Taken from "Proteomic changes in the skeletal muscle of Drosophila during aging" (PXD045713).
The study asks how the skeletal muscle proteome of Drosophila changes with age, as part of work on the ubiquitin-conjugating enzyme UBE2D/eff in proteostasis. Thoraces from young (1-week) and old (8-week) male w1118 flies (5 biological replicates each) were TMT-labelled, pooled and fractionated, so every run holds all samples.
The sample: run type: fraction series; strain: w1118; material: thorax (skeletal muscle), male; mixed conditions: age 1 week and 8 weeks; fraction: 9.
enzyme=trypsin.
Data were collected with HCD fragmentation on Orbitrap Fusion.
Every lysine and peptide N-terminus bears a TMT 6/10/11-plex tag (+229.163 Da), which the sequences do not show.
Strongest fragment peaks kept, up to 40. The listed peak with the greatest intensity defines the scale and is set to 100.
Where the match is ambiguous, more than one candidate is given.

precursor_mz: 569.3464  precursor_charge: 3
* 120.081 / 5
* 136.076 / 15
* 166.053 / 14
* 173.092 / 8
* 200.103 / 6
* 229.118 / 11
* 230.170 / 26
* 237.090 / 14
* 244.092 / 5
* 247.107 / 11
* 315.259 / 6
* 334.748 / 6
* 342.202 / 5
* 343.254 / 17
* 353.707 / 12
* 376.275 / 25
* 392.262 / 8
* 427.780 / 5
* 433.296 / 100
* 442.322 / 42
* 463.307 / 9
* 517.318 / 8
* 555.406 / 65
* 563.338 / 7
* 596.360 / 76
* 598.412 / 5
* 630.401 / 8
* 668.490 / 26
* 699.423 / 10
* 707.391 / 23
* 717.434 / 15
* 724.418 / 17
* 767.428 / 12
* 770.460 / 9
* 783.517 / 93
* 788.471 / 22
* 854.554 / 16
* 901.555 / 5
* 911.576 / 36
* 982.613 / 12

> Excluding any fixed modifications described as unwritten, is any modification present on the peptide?
No, none to report.

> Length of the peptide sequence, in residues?
The peptide has 12 residues.

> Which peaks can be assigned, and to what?
376.275 y1 +K | 433.296 y2 +G | 596.360 y3 +Y | 724.418 y4 +Q | 343.254 b1 +I | 442.322 b2 +V | 555.406 b3 +I | 668.490 b4 +L | 783.517 b5 +D | 854.554 b6 +A | 911.576 b7 +G | 982.613 b8 +A | 707.391 y4-NH3 | 315.259 a1 | 563.338 prec-H2O³⁺ | 200.103 internal AQ | 229.118 internal LD | 244.092 internal DAG | 342.202 internal ILD | 136.076 immonium Y | 230.170 whole tag

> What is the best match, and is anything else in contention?
IVILDAGAQYGK
Conf.: confident, 99%

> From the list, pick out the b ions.
b1, b2, b3, b4, b5, b6, b7 and b8.